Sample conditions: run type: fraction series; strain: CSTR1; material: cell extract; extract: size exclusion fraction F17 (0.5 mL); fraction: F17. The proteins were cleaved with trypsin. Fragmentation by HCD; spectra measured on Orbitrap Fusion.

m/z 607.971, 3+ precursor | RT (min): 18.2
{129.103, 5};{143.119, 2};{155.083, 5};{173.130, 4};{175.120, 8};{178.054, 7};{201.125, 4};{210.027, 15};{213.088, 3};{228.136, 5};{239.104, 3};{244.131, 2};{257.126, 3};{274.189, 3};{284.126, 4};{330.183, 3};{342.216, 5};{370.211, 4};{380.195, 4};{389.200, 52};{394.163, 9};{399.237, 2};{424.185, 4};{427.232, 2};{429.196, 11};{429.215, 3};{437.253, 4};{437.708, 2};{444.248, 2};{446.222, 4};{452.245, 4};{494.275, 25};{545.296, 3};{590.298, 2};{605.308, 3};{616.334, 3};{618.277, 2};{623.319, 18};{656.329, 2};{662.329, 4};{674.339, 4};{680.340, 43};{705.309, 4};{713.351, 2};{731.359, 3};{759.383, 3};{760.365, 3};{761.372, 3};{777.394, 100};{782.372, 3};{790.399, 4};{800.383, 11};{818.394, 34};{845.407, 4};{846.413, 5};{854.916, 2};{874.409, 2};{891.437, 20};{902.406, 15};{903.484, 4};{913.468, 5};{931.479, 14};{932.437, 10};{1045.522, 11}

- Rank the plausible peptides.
  ISDKTESGINPGEGYVR (0.99)

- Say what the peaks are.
  y1 175.120
y2 274.189
y3 437.253
y4 494.275
y5 623.319
y6 680.340
y7 777.394
y7²⁺ 389.200
y8 891.437
y8²⁺ 446.222
y16²⁺ 854.916
b2 201.125
b4 444.248
b5 545.296
b6 674.339
b7 761.372
b8 818.394
b9 931.479
b10 1045.522
y5-H2O 605.308
y6-H2O 662.329
y7-H2O 759.383
y7-NH3 760.365
y7-H2O²⁺ 380.195
y8-NH3 874.409
y8-NH3²⁺ 437.708
b6-H2O 656.329
b8-H2O 800.383
b9-H2O 913.468
a2 173.130
a8 790.399
a9 903.484
internal PG 155.083
internal IN 228.136
internal DK 244.131
internal PGE 284.126

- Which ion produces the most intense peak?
  Ion y7 is the peak at m/z 777.394: the last 7 residues (PGEGYVR), charge 1+.

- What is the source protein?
  LL-diaminopimelate aminotransferase (dapC, Q1Q3U7, Kuenenia stuttgartiensis), residues 354 to 370.